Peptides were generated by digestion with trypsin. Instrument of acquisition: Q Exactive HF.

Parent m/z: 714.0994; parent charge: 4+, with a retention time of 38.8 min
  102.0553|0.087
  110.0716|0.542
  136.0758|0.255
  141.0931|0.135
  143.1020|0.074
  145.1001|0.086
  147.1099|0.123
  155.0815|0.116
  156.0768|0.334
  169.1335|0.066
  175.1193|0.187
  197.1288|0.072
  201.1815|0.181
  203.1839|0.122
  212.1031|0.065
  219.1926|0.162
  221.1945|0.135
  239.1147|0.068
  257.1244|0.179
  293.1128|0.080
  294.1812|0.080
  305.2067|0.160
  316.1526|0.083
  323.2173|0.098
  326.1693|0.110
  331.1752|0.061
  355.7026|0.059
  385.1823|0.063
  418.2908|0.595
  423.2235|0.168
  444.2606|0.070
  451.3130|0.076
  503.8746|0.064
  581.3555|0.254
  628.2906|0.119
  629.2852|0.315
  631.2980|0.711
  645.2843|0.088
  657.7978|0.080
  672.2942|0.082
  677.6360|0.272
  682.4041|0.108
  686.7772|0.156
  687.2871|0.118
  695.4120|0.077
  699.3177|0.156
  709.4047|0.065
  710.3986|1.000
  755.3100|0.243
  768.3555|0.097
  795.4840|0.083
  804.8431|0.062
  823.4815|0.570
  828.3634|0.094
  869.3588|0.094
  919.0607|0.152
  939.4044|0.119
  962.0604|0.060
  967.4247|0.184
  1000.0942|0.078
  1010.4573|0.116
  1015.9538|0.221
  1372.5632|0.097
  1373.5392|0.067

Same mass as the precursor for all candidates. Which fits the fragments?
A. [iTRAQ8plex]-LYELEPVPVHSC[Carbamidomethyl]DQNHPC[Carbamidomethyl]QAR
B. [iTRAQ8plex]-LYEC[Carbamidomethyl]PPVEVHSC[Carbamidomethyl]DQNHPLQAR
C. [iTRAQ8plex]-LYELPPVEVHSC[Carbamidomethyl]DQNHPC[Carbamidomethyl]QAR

C, sequence [iTRAQ8plex]-LYELPPVEVHSC[Carbamidomethyl]DQNHPC[Carbamidomethyl]QAR.

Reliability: almost certain
Fragment matches: b3 (710.3986) | y5 (631.2980) | b1 (418.2908) | b4 (823.4815) | immonium H (110.0716) | y17³⁺ (677.6360) | immonium Y (136.0758) | b2 (581.3555) | y12²⁺ (755.3100) | y17²⁺ (1015.9538) | y1 (175.1193) | y16²⁺ (967.4247) | int(PPVE) (423.2235) | y11²⁺ (686.7772) | y8 (1010.4573) | int(PVE) (326.1693) | a3 (682.4041) | y6 (768.3555) | y11 (1372.5632) | y14²⁺ (869.3588) | y16³⁺ (645.2843) | immonium E (102.0553) | y5²⁺ (316.1526) | int(YE) (293.1128) | int(PPV) (294.1812) | int(PV) (197.1288) | int(PV-CO) (169.1335) | y12³⁺ (503.8746) | y13²⁺ (804.8431)